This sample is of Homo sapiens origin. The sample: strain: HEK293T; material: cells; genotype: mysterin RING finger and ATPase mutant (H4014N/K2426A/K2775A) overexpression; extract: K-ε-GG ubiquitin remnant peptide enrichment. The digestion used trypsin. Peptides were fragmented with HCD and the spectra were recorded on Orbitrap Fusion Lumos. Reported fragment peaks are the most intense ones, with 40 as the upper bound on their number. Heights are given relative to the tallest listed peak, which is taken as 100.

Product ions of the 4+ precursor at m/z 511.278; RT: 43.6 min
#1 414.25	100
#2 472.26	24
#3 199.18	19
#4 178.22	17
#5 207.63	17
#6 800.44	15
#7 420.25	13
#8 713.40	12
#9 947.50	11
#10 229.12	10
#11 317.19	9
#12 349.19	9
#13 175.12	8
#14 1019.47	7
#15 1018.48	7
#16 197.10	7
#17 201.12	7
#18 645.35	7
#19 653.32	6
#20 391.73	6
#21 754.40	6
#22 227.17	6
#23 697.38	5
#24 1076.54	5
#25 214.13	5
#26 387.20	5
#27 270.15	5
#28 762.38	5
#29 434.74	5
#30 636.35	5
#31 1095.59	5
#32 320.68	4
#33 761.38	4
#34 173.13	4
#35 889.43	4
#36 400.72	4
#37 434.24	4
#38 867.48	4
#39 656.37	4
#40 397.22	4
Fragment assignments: 175.12: y1, 197.10: b2-NH3, 201.12: internal VE-CO, 207.63: y4++, 214.13: b2, 229.12: internal VE, 317.19: y3, 349.19: b6++, 387.20: internal SGK(+114.04), 397.22: y4-NH3, 400.72: y7++, 414.25: y4, 434.24: b8++, 434.74: b8++ isotope, 636.35: y11-NH3++, 697.38: b6, 713.40: y6, 754.40: b7, 800.44: y7, 867.48: b8, 947.50: y8, 1076.54: y9, 1095.59: b10
Peptide: GRPSGK(+114.04)GIVEFSGK(+114.04)PAAR
Probability: 85%
Close rivals: something else (prob. 15%)
Formula: C87H144N30O27
Monoisotopic mass: 2041.0817 Da
Explained intensity: 65%
Bond coverage: 11 of 17
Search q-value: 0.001
Stretches of unproven order: G1-R2, P3-K6, G13-K14